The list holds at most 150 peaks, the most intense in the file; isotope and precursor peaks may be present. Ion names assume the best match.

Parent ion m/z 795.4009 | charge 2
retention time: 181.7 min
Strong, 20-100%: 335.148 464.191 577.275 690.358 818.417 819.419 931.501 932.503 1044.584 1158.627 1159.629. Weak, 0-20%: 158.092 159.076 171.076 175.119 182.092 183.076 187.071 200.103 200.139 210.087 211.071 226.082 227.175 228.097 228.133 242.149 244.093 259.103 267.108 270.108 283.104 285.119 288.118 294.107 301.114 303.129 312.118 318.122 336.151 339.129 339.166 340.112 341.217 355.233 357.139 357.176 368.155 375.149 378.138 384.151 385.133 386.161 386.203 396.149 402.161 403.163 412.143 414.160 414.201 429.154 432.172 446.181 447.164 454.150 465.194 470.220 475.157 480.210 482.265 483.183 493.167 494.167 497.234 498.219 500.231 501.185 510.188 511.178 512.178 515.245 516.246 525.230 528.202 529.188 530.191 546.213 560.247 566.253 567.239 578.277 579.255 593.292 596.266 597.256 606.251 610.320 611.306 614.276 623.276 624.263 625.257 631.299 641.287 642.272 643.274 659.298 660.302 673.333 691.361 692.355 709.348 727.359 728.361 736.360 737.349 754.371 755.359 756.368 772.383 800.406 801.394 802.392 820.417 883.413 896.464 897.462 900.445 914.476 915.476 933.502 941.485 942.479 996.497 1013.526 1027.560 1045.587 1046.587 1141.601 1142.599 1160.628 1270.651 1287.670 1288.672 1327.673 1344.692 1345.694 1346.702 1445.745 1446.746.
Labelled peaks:
175.119 y1 +R
335.148 y2 +C[Carbamidomethyl]
464.191 y3 +E
577.275 y4 +L
690.358 y5 +L
818.417 y6 +Q
931.501 y7 +L
1044.584 y8 +L
1158.627 y9 +N
1287.670 y10 +E
1344.692 y11 +G
1445.745 y12 +T
303.129 b4
432.172 b5 +E
546.213 b6 +N
659.298 b7 +L
772.383 b8 +L
900.445 b9 +Q
1013.526 b10 +L
158.092 y1-NH3
318.122 y2-NH3
446.181 y3-H2O
447.164 y3-NH3
560.247 y4-NH3
673.333 y5-NH3
800.406 y6-H2O
801.394 y6-NH3
914.476 y7-NH3
1027.560 y8-NH3
1141.601 y9-NH3
1270.651 y10-NH3
1327.673 y11-NH3
228.097 b3-H2O
285.119 b4-H2O
414.160 b5-H2O
528.202 b6-H2O
529.188 b6-NH3
641.287 b7-H2O
642.272 b7-NH3
754.371 b8-H2O
755.359 b8-NH3
883.413 b9-NH3
996.497 b10-NH3
631.299 a7
159.076 int(TG)
187.071 int(GE)
200.139 int(NL-CO)
226.082 int(EN-H2O)
227.175 int(LL)
228.133 int(NL)
242.149 int(LQ)
244.093 int(EN)
270.108 int(TGE-H2O)
283.104 int(GEN-H2O)
288.118 int(TGE)
301.114 int(GEN)
339.166 int(ENL-H2O)
341.217 int(NLL)
355.233 int(LLQ)
357.176 int(ENL)
375.149 int(STGE)
402.161 int(TGEN)
403.163 int(LEC[Carbamidomethyl])
516.246 int(LLEC[Carbamidomethyl])
336.151 y2 isotope
465.194 y3 isotope
530.191 b6-NH3 isotope
578.277 y4 isotope
643.274 b7-NH3 isotope
660.302 b7 isotope
691.361 y5 isotope
756.368 b8-NH3 isotope
802.392 y6-NH3 isotope
819.419 y6 isotope
820.417 y6 2nd isotope
915.476 y7-NH3 isotope
932.503 y7 isotope
933.502 y7 2nd isotope
1045.587 y8 isotope
1046.587 y8 2nd isotope
1142.599 y9-NH3 isotope
1159.629 y9 isotope
1160.628 y9 2nd isotope
1288.672 y10 isotope
1345.694 y11 isotope
1346.702 y11 2nd isotope
1446.746 y12 isotope
Assignment: GSTGENLLQLLEC[Carbamidomethyl]R - high
Modifications: carbamidomethylation on C13 | Share of listed intensity explained: 84% | Cleavages seen: 12 of 13 | Source protein: Small ribosomal subunit protein uS4 (rpsD, O52759) | Protein's organism: Pseudomonas aeruginosa | Residues the ladder does not order: G1-S2

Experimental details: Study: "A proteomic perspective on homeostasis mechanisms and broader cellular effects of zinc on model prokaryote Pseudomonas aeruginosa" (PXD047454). Organism(s): Pseudomonas aeruginosa PAO1. Conditions of this sample: material: cells; medium: M9 minimal medium; time: 16 h (mid-log phase). Protease used: trypsin. Spectra from Q Exactive.